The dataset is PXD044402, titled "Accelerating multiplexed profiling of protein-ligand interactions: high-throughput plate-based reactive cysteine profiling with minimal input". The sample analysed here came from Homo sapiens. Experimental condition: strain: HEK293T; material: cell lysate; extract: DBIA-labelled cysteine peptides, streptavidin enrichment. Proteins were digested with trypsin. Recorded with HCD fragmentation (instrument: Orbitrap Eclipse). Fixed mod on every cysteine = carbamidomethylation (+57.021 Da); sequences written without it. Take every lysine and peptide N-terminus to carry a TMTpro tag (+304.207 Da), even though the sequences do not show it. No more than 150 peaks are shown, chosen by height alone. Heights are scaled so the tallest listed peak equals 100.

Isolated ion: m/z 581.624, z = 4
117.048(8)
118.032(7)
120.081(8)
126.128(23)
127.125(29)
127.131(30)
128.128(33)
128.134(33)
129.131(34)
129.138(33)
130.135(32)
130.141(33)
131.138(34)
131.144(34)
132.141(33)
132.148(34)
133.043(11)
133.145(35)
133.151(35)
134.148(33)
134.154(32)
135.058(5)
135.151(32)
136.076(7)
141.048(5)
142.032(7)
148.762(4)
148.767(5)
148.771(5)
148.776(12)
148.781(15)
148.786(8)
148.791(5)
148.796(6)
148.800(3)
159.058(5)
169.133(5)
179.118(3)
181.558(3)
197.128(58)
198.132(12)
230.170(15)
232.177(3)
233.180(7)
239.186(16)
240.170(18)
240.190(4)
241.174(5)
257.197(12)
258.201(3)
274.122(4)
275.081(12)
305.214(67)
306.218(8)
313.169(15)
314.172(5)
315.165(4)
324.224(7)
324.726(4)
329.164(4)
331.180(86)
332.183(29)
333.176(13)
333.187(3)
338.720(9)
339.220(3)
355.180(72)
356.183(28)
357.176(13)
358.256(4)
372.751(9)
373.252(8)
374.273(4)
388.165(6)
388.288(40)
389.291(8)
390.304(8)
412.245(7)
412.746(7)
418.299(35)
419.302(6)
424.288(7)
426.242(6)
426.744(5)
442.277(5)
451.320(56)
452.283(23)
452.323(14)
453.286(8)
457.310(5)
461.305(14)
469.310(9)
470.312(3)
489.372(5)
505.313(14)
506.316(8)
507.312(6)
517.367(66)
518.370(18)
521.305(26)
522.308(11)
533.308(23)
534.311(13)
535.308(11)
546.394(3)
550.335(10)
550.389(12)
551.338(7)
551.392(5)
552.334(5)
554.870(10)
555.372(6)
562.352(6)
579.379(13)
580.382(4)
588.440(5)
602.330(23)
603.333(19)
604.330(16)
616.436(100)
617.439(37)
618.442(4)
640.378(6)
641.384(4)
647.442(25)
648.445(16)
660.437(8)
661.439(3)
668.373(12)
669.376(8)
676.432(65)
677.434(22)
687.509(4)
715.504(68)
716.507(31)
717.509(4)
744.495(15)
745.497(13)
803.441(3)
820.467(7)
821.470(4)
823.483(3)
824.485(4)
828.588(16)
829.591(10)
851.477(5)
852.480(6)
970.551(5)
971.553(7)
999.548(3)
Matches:
1. LVVVLCNLKPQK - very high
Theoretical neutral mass: 2322.4643 Da
Bonds covered: 9 of 11
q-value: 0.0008
Source protein: Tyrosine--tRNA ligase, cytoplasmic (YARS1, P54577)
Taxon: Homo sapiens
Observed mass: 2322.467 Da
Annotation:
451.320  y1+
579.379  y2+
676.432  y3+
338.720  y3++
554.870  y4++
418.299  b1+
517.367  b2+
616.436  b3+
715.504  b4+
828.588  b5+
562.352  y2-NH3+
390.304  a1+
489.372  a2+
588.440  a3+
687.509  a4+
388.165  int(LCN)
660.437  int(NLK)
820.467  int(CNLK)
133.043  C(cam) immonium
305.214  tag ion
126.128  reporter
127.125  reporter
127.131  reporter
128.128  reporter
128.134  reporter
129.131  reporter
129.138  reporter
130.135  reporter
130.141  reporter
131.138  reporter
131.144  reporter
132.141  reporter
132.148  reporter
133.145  reporter
133.151  reporter
134.148  reporter
134.154  reporter
135.151  reporter
306.218  tag ion iso1
339.220  y3++ iso1
419.302  b1+ iso1
452.323  y1+ iso1
518.370  b2+ iso1
555.372  y4++ iso1
580.382  y2+ iso1
617.439  b3+ iso1
618.442  b3+ iso2
661.439  int(NLK) iso1
677.434  y3+ iso1
716.507  b4+ iso1
717.509  b4+ iso2
821.470  int(CNLK) iso1
829.591  b5+ iso1